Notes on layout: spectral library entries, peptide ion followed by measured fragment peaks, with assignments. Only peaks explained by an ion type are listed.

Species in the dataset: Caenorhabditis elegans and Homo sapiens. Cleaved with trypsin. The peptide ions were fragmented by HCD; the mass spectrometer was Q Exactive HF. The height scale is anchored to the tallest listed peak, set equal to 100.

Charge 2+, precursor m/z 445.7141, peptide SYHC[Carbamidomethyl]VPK
70.066 73 P immonium
72.081 43 V immonium
84.081 59 K-NH3 immonium
110.072 84 H immonium
129.102 81 y1-H2O
130.087 32 y1-NH3
136.076 34 Y immonium
147.113 82 y1
223.108 100 a2
226.155 19 y2-H2O
244.166 72 y2
320.665 52 y5 2+
388.160 19 b3
397.165 35 internal HC[Carbamidomethyl]V
640.323 16 y5
Conf.: 99%

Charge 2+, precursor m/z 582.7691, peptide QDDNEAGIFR
84.045 27 E-H2O immonium
86.097 100 L/I immonium
101.072 17 a1
102.056 18 E immonium
120.081 26 F immonium
175.119 33 y1
244.092 14 b2
322.187 12 y2
492.295 20 y4
563.328 17 y5
573.761 15 precursor-H2O 2+
Conf.: 99%